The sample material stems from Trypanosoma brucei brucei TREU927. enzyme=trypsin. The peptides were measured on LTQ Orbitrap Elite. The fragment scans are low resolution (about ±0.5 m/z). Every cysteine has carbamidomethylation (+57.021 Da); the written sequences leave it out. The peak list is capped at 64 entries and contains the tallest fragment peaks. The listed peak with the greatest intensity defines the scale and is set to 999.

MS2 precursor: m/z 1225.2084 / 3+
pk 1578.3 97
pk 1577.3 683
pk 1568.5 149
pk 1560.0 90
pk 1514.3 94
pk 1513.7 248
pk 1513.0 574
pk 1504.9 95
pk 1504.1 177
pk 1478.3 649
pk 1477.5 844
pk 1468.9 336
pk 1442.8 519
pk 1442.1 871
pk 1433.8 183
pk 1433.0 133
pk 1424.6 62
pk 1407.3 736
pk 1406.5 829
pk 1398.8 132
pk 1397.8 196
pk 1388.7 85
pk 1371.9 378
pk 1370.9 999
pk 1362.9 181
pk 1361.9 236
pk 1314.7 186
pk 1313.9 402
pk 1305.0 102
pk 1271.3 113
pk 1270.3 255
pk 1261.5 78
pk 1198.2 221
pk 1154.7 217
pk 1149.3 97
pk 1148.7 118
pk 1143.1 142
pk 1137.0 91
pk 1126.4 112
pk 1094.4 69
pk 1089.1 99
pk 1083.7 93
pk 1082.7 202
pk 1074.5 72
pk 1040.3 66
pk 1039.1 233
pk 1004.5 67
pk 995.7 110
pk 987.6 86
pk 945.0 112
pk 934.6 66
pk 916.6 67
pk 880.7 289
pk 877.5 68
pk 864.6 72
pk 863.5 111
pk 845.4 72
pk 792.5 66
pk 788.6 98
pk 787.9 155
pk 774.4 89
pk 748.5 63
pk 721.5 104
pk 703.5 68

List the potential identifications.
1. TEYQQAAAANSGSSGSSSTEGQGEQQQQQASGEKKE, 99%

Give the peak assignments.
{"b6": 721.5, "y7": 748.5, "b7-H2O": 774.4, "y14^2": 787.9, "b7": 792.5, "b8-H2O": 845.4, "b8": 863.5, "b8 isotope": 864.6, "y16^2": 880.7, "b9-H2O": 916.6, "b9": 934.6, "y17^2": 945.0, "y18^2": 995.7, "y9": 1004.5, "y19^2": 1039.1, "y20^2": 1082.7, "y33^3": 1094.4, "y21^2": 1126.4, "y34^3": 1148.7, "y22^2": 1154.7, "y23^2": 1198.2, "y25^2": 1270.3, "y26^2": 1313.9, "y27^2": 1370.9, "y12": 1388.7, "y28^2": 1406.5, "y29^2": 1442.1, "y30^2": 1477.5, "y31^2": 1513.0}